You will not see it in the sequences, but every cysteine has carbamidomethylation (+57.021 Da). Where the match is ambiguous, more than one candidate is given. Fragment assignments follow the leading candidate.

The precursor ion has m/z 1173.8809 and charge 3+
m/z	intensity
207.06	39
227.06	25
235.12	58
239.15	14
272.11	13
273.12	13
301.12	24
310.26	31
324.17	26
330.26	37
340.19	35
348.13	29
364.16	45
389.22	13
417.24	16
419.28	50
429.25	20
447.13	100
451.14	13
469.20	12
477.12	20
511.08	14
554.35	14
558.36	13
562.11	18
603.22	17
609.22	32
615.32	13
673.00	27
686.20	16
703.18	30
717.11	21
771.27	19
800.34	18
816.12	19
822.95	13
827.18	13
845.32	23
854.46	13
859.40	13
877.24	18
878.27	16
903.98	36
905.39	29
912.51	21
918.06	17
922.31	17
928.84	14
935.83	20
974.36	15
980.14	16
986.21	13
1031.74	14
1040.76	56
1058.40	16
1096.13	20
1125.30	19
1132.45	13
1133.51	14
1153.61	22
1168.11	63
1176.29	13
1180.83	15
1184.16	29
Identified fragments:
310.26 y2+
447.13 y3+
562.11 y4+
845.32 y6+
717.11 y11++
854.46 y14++
903.98 y15++
603.22 y15+++
1040.76 y18++
1133.51 y20++
1184.16 y21++
1058.40 y27+++
1096.13 y28+++
235.12 b2+
348.13 b3+
419.28 b4+
905.39 b7+
1153.61 b9+
429.25 y3-H2O+
330.26 b3-H2O+
207.06 a2+
1168.11 precursor-H2O+++
Best match: FSIAYWHTFTADGTDVFGAATMQRPWDHYK
Assignment confidence: 99%
Mods: none
Share of listed intensity explained: 49%
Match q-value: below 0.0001
Organism: Bacillus subtilis
Neutral mass: 3518.621 Da

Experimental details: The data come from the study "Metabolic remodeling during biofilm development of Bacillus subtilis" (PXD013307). Sample species: Bacillus subtilis subsp. subtilis NCIB 3610 = ATCC 6051 = DSM 10. Recorded for this sample: strain: NCIB 3610; material: pellicle biofilm cells; time: 28 h. The sample was digested using trypsin. Ion dissociation was performed by HCD. MS2 resolution: low (0.5 m/z tolerance).